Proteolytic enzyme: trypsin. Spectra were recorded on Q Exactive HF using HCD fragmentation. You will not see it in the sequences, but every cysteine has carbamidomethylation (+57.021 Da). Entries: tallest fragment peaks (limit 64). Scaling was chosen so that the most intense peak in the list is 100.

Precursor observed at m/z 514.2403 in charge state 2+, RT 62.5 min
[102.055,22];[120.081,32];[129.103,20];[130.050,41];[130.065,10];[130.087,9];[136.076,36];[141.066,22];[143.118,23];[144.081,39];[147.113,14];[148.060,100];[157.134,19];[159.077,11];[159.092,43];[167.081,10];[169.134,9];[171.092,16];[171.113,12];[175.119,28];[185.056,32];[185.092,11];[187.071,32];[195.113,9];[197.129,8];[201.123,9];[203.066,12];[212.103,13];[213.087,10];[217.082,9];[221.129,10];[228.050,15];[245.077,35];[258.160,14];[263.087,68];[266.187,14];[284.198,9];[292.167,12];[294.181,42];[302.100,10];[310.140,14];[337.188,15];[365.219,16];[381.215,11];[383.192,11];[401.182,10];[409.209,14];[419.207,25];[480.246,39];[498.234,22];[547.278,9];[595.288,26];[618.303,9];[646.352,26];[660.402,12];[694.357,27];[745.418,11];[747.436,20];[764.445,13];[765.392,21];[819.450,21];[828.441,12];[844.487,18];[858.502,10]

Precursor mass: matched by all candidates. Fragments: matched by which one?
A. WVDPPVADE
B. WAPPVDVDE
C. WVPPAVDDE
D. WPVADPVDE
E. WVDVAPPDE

Candidate A: WVDPPVADE. Matched b and y ions: 7 for A, 3 for B, 3 for C, 3 for D and 4 for E.

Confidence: firm, 99%
Matched peaks:
y1: 148.060
y2: 263.087
W immonium: 159.092
internal-PPV: 294.181
y1-18: 130.050
internal-PPVAD: 480.246
y2-18: 245.077
b6: 694.357
b5: 595.288
E immonium: 102.055
b4: 498.234
b7: 765.392
internal-PPVA: 365.219
internal-VDPP: 409.209
a2: 258.160
internal-DPP: 310.140
internal-PVAD: 383.192
b3: 401.182
Looks chimeric with: VALVVVTGDR, charge 2, m/z 514.81; its peaks: b2 171.113, y1 175.119, b3 284.198, y6 646.352, y7 745.418, y8 858.502